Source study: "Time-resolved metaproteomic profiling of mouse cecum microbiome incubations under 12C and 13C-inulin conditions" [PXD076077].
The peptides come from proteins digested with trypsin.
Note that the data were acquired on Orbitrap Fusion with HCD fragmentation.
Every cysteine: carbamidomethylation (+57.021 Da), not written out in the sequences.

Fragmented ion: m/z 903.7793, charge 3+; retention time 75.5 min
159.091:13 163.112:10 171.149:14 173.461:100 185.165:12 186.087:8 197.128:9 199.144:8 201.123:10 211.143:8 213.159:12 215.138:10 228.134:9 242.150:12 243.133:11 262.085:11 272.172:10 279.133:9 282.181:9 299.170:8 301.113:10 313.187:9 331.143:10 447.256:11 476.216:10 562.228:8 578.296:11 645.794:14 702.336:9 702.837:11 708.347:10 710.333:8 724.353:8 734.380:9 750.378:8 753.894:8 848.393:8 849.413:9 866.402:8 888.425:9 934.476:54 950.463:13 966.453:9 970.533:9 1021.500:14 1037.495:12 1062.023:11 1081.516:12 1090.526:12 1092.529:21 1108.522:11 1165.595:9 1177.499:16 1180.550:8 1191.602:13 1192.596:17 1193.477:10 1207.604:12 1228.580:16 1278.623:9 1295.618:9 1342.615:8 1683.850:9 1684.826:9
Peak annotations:
  447.26 y(4)
  578.30 y(5) +M
  734.38 y(7) +GV
  849.41 y(8) +D
  950.46 y(9) +T
  1021.50 y(10) +A
  1092.53 y(11) +A
  1191.60 y(12) +V
  262.09 b(2) +NM[+15.9949]
  476.22 b(4) +IT
  1192.60 y(12) isotope
Putative peptide: NM[+15.9949]ITGAAQM[+15.9949]DGAILVVAATDGVMAQTK (confidence 90%)
Elemental formula: C112H193N31O40S3
Monoisotopic mass: 2708.3183 Da
Matched intensity: 17%
Backbone bonds with an ion: 10 of 26
Measured neutral mass: 2708.316 Da
Residues whose order the peaks leave open: N1-M2, I3-T4, G5-V15, G21-V22, A24-K27
Probable co-eluting peptide: VVTYNFM[+15.9949]PIFDWTR [z=2] - b(2) 199.14, y(7) 934.48, y(8) 1081.52, y(9) 1228.58, y(10) 1342.62